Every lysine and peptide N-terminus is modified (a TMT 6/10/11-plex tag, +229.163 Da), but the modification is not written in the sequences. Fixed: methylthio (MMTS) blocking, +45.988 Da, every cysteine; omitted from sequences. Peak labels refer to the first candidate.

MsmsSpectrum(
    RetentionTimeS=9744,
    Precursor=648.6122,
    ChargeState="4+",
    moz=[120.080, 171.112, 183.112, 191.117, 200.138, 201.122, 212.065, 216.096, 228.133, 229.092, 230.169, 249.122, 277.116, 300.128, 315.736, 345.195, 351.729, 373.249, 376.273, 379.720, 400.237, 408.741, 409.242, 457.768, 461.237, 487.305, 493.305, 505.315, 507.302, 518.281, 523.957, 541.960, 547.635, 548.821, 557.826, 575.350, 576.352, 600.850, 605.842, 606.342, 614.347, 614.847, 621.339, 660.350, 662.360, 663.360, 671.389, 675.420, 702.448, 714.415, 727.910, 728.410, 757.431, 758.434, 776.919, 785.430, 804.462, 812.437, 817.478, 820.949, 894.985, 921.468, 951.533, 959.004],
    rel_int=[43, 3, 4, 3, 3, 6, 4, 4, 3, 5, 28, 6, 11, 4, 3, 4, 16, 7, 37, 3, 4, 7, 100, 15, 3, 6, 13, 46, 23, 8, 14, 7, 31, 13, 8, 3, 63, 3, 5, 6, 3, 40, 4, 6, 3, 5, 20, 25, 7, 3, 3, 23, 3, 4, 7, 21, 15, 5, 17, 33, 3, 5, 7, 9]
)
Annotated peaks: {"b3^2+": 409.242, "y3": 576.352, "y2": 505.315, "imm. F": 120.080, "b7^2+": 614.847, "y1": 376.273, "b11^2+": 820.949, "tag ion": 230.169, "y4": 675.420, "b9^2+": 728.410, "b5^2+": 507.302, "b10^2+": 785.430, "b8^2+": 671.389, "b3": 817.478, "b2^2+": 351.729, "y5": 804.462, "b4^2+": 457.768, "b6-18^2+": 548.821, "int FE": 277.116, "b13^2+": 959.004, "b6^2+": 557.826, "y6": 951.533, "b10-17^2+": 776.919, "b2": 702.448, "int FE-28": 249.122, "b7-18^2+ isotope": 606.342, "y2-18": 487.305, "int VT": 201.122, "int NN": 229.092, "b11-17^2+": 812.437, "b7-18^2+": 605.842, "int VT-18": 183.112, "int NNA": 300.128, "b3-18^2+": 400.237, "int TN": 216.096, "int VA": 171.112, "int NL-28": 200.138, "int NL": 228.133}
Putative peptide: KDDPVTNLNNAFEVAEK
Match confidence: high
Close rivals: none close
Chemical formula: C106[13C]12H190N25[15N]3O36; Mass error: -0.5 ppm; Intensity explained: 82%; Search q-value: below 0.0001; Order taken from the database: K1-D2

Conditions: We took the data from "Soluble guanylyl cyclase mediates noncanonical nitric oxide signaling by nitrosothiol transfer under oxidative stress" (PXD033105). Organisms in this study: Mus musculus and Rattus norvegicus. The proteins underwent trypsin digestion. Mass spectrometer used: Q Exactive HF.